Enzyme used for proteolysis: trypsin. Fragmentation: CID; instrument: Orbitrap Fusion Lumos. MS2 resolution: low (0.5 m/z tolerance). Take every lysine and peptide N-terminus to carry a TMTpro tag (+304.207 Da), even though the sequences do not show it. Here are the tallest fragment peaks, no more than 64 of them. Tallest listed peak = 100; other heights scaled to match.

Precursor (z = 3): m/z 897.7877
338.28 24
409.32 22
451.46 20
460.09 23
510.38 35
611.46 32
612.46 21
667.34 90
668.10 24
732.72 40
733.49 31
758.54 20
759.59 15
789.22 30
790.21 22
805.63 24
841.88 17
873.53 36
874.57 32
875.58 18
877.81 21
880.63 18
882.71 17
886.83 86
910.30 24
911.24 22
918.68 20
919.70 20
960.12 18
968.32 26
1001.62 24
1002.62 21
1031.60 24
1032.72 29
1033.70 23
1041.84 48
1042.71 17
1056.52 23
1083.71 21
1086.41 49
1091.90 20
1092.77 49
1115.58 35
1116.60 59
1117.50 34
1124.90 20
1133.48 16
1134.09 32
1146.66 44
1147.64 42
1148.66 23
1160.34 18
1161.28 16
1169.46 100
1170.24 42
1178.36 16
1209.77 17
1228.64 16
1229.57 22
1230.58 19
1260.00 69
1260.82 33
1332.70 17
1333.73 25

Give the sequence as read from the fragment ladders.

The precursor appears at m/z 897.7877 with charge 3+; its neutral mass is 2690.341 Da.

y fragments, read from the C-terminus, starting with one water and one proton (19.018):
y2 338.28: +319.26 = a gap that could be R + Y
y3 409.32: +71.04 = A
y4 510.38: +101.06 = T
y5 611.46: +101.08 = T
y6 758.54: +147.08 = F
y7 873.53: +114.99 = D
y8 1001.62: +128.09 = Q
y9 1115.58: +113.96 = N
y10 1228.64: +113.06 = L/I
MH+ minus the last y ion: 1462.71 = a gap, not read here

The b-ion series, read from the N-terminus, with a start of 1.007 (one proton):
b 805.63: +804.62 = a gap, not read here
b 918.68: +113.05 = L/I
b 1031.60: +112.92 = L/I
b 1146.66: +115.06 = D
b 1332.70: +186.04 = W

Joining the ladders at b 1332.70 and y 1228.64: 131.02 = M

Reading, N- to C-terminus: <804.62>LLDWMLNQDFTTA<319.26> (unresolved stretches are given as masses). L stands for leucine or isoleucine, which have the same mass.

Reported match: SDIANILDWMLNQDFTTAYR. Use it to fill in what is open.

804.62: (tmtpro)-SDIAN, 804.430 by calculation
319.26: YR, 319.164 by calculation
The peptide's calculated mass is 2690.333 Da.

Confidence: very strong, 99%
Identified fragments:
| m/z | ion |
|---|---|
| 338.28 | y2 |
| 409.32 | y3 |
| 510.38 | y4 |
| 611.46 | y5 |
| 758.54 | y6 |
| 873.53 | y7 |
| 1001.62 | y8 |
| 1115.58 | y9 |
| 1228.64 | y10 |
| 805.63 | b5 |
| 918.68 | b6 |
| 1031.60 | b7 |
| 1146.66 | b8 |
| 1332.70 | b9 |
| 732.72 | b10++ |
| 789.22 | b11++ |
| 910.30 | b13++ |
| 1091.90 | b16++ |